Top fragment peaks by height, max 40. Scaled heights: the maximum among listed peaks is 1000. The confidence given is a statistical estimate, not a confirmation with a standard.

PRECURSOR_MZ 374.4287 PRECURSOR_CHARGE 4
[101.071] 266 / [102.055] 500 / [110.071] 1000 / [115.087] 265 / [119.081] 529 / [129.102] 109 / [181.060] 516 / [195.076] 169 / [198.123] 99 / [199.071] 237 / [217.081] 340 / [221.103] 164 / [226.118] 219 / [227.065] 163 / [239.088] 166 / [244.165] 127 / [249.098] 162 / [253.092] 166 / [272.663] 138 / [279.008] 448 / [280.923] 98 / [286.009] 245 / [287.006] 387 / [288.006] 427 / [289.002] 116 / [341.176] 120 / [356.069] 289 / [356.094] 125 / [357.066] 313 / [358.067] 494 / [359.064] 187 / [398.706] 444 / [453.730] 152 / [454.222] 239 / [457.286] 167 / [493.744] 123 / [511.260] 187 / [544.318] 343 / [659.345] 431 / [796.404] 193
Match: TQDEPQHDSGRPK (probable, 95%)
Mods: none; Formula: C60H95N21O24; Theoretical neutral mass: 1493.6859 Da; Error: -0.1 ppm; Backbone bonds with an ion: 6 of 12; Protein match: RCG29588 (Prh1, A6IMC4); Position in protein: 206-218; Protein's organism: Rattus norvegicus; Measured neutral mass: 1493.686 Da; Order taken from the database: T1-E4, P5-Q6, G10-R11, P12-K13
Peaks accounted for: 110.071 (Imm-H); 102.055 (Imm-E); 398.706 (y7(2+)); 659.345 (y6); 544.318 (y5); 101.071 (Imm-Q); 454.222 (y8-17(2+)); 796.404 (y7); 511.260 (y9(2+)); 457.286 (y4); 453.730 (y8-18(2+)); 272.663 (y5(2+)); 244.165 (y2); 341.176 (y9(3+)); 129.102 (y1-18)

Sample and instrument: Species of origin: Rattus norvegicus. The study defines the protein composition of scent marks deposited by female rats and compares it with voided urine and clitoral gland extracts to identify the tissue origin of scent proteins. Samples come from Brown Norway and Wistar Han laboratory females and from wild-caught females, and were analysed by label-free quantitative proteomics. The sample: method: nanoLC-MS/MS, data-dependent acquisition, label-free. The digestion used trypsin.